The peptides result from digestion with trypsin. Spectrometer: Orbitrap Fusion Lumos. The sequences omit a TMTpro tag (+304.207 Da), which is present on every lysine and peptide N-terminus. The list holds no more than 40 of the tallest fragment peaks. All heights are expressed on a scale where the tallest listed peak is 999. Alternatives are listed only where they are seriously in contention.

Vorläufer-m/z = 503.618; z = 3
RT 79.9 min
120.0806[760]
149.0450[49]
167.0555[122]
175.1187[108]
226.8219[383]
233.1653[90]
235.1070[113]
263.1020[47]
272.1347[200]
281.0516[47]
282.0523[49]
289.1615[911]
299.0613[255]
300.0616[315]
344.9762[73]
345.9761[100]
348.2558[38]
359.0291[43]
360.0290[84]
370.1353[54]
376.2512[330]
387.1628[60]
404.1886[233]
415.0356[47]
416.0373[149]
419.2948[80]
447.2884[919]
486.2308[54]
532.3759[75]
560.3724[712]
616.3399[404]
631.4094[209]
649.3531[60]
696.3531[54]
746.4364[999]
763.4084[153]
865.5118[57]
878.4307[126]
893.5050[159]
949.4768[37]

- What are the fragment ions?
  175.1187 -> y1 +R, 289.1615 -> y2 +N, 404.1886 -> y3 +D, 616.3399 -> y5 +IV, 763.4084 -> y6 +F, 878.4307 -> y7 +D, 949.4768 -> y8 +A, 376.2512 -> b1 +A, 447.2884 -> b2 +A, 560.3724 -> b3 +L, 631.4094 -> b4 +A, 746.4364 -> b5 +D, 893.5050 -> b6 +F, 272.1347 -> y2-NH3, 387.1628 -> y3-NH3, 486.2308 -> y4-NH3, 348.2558 -> a1, 419.2948 -> a2, 532.3759 -> a3, 865.5118 -> a6, 235.1070 -> DF-CO internal, 263.1020 -> DF internal, 120.0806 -> imm(F)

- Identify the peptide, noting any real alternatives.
    AALADFIVDNR - very high

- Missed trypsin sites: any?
  No site was missed.

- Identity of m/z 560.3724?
  Peak at m/z 560.3724, assigned b3: the first 3 residues (AAL), charge 1+.